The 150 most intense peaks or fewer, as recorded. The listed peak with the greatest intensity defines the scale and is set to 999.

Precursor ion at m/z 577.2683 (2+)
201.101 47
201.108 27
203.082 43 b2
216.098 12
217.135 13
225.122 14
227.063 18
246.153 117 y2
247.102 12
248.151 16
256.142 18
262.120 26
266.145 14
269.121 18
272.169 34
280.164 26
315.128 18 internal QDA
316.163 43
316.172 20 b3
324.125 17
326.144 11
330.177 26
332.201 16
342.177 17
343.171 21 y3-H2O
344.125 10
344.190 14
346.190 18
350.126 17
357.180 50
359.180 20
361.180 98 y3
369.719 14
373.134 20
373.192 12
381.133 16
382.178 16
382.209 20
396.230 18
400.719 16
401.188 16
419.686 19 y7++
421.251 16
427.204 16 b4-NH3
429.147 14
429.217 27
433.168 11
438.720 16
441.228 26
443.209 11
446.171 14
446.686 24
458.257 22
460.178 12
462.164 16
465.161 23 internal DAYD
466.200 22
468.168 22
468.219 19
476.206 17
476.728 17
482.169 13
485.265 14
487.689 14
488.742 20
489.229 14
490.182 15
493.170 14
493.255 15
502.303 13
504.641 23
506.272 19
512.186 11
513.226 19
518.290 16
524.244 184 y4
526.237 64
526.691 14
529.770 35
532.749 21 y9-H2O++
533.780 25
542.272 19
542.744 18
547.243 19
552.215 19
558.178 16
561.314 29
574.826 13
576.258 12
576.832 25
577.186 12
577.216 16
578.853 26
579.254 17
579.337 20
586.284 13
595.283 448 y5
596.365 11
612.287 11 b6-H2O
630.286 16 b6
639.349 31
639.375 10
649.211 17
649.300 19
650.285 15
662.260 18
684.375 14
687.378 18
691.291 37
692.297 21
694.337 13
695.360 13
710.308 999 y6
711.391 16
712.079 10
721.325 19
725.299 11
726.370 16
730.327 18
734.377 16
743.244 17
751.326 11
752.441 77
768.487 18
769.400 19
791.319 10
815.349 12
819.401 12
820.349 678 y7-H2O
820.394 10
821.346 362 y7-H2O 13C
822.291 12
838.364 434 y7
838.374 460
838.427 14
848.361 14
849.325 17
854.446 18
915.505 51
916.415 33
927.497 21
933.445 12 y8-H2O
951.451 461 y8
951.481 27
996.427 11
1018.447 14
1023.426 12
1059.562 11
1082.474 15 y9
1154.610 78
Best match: AMIQDAYDAR (99%)
Modifications: none
Molecular formula: C48H76N14O17S
Error: -1.1 ppm
Protein match: Transcription-repair-coupling factor (mfd, A0A0H3C9F5)
Observed mass: 1152.522 Da
Cleavage: one end was not made by the enzyme
Residues whose order the peaks leave open: A9-R10

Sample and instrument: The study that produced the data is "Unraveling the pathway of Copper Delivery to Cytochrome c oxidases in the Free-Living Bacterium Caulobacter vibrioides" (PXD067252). The sample material stems from Caulobacter vibrioides NA1000. Conditions of this sample: strain: NA1000; material: whole cells. Cleaved with trypsin. The mass spectrometer used for acquisition was timsTOF Pro.